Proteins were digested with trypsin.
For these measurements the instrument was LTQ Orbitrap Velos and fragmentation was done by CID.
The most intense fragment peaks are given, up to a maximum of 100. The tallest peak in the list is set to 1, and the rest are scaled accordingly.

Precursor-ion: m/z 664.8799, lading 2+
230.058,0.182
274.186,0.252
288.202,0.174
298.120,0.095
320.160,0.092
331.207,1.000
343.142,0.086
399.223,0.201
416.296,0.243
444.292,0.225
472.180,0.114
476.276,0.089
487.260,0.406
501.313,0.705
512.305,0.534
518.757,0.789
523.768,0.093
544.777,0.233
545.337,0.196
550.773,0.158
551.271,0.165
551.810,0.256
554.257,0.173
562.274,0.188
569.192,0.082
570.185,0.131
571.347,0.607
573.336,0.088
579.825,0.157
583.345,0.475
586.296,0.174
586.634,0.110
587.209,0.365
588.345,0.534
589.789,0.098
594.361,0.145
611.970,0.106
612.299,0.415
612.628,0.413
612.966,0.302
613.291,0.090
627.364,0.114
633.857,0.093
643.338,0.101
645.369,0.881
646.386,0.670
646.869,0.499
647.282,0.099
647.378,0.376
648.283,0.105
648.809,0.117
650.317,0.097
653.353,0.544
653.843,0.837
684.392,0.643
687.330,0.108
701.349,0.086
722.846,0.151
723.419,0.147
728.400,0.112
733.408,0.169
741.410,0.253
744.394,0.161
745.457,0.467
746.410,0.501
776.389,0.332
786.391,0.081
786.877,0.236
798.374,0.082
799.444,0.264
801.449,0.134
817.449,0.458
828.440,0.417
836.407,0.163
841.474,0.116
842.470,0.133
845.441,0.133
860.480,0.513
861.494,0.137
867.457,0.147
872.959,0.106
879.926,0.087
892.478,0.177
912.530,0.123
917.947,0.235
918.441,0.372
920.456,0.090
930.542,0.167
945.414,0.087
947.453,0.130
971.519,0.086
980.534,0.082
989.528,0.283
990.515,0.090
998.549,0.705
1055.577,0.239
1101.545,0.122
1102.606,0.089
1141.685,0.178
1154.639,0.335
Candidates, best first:
1. AVEVLATGSGIGVR	99%
Modified residues: none; Mass error: -0.5 ppm; Explained intensity: 37%; Bonds covered: 11 of 13; Measured neutral mass: 1327.745 Da
Assignments: {"y2": 274.19, "y3": 331.21, "b4": 399.22, "y4": 444.29, "y5": 501.31, "b5": 512.31, "y12^2": 579.83, "b6": 583.35, "y6": 588.35, "y7-18": 627.36, "y7": 645.37, "b7": 684.39, "y8-18": 728.40, "b8": 741.41, "y8": 746.41, "y9-18": 799.44, "y9": 817.45, "b9": 828.44, "b10-18": 867.46, "y10-18": 912.53, "y10": 930.54, "b11-18": 980.53, "b11": 998.55, "b12": 1055.58, "b13": 1154.64}